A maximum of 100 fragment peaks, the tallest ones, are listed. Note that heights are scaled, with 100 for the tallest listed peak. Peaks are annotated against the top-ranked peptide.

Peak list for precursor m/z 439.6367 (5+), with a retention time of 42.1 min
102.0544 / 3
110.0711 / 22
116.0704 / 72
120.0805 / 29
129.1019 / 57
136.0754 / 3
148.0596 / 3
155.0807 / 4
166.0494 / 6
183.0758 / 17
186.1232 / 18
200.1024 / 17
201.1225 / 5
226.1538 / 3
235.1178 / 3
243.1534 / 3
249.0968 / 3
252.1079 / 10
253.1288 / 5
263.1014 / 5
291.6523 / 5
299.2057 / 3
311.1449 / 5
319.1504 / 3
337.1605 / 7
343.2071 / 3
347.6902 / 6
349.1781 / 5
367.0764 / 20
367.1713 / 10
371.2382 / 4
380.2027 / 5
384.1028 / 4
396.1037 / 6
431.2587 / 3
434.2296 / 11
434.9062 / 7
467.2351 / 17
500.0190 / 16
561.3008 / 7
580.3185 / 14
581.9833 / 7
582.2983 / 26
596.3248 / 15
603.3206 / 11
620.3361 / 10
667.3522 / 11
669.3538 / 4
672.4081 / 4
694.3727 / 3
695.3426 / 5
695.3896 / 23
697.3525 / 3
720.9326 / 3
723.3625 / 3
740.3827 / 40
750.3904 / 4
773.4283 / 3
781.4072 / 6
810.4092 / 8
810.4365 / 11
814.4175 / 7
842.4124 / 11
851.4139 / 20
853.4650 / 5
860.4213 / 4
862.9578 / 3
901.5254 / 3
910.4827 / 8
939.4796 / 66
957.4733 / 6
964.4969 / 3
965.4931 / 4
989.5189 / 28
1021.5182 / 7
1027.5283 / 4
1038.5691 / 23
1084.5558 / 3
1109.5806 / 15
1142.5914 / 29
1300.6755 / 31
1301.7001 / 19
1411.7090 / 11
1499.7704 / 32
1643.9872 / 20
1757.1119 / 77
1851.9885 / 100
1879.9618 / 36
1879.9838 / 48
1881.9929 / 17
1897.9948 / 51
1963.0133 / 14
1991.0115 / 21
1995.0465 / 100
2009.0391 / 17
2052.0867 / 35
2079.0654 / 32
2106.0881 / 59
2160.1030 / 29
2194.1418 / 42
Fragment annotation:
m/z 116.0704: y1
m/z 253.1288: y2
m/z 367.1713: y3
m/z 582.2983: y5
m/z 291.6523: y5++
m/z 810.4092: y7
m/z 957.4733: y8
m/z 1142.5914: y10
m/z 1995.0465: y17
m/z 200.1024: b2
m/z 337.1605: b3
m/z 697.3525: b6
m/z 349.1781: b6++
m/z 810.4365: b7
m/z 939.4796: b8
m/z 1109.5806: b10
m/z 1499.7704: b13
m/z 750.3904: b13++
m/z 2079.0654: b18
m/z 235.1178: y2-H2O
m/z 814.4175: y14-NH3++
m/z 989.5189: y17-NH3++
m/z 2106.0881: y18-NH3
m/z 183.0758: b2-NH3
m/z 319.1504: b3-H2O
m/z 669.3538: a6
m/z 2194.1418: p
m/z 299.2057: internal IGK
m/z 380.2027: internal KNH
m/z 467.2351: internal SKNH
m/z 102.0544: imm. E
m/z 110.0711: imm. H
m/z 120.0805: imm. F
ID: AQHGRFLEIGKFDLSKNHP 0.99
Monoisotopic mass: 2193.1443 Da
Error: +1.3 ppm
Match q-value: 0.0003
Organism: Bos taurus
Measured neutral mass: 2193.147 Da
Order taken from the database: A1-Q2, G4-F6, S15-K16

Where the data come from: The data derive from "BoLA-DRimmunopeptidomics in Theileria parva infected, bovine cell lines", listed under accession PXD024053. Sample species: Bos taurus. The samples were not digested with a protease.